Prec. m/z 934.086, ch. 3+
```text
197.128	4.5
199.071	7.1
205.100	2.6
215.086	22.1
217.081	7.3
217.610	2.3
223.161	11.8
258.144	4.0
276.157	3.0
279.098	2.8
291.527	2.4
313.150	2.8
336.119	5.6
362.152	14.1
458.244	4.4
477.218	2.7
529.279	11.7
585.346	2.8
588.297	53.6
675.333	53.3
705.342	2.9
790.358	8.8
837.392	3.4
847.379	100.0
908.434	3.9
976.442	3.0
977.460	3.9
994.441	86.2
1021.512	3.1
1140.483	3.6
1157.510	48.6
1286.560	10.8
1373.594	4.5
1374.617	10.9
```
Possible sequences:
* MTFPVFNALYDGASEYFGDSPSQEK	firm, 99%
Modified residues: none; Intensity explained: 93%; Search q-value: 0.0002; Organism: Nitrososphaera viennensis; Order not fixed by the main ion series: M1-P4, V5-N7, Y10-A13, P21-Q23, E24-K25
Annotated peaks:
276.157  y2
588.297  y5
675.333  y6
790.358  y7
847.379  y8
994.441  y9
1157.510  y10
1286.560  y11
1373.594  y12
477.218  b4
837.392  b7
908.434  b8
1021.512  b9
258.144  y2-H2O
976.442  y9-H2O
1140.483  y10-NH3
215.086  b2-H2O
362.152  b3-H2O
705.342  b6-H2O
205.100  a2
197.128  int. PV
199.071  int. SE-H2O
217.081  int. SE
279.098  int. YD
313.150  int. PSQ
336.119  int. YDG
458.244  int. PVFN
529.279  int. PVFNA

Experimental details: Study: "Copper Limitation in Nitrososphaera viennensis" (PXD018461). This sample is of Nitrososphaera viennensis EN76 origin. Sample details: strain: EN76; material: cells; treatment: copper limitation (TETA chelator); time: 13 days; extract: TRIzol protein extract. The proteins had been digested by trypsin. MS/MS acquired on Q Exactive Plus. Fragment peaks have been charge-reduced to 1+ wherever their charge could be determined.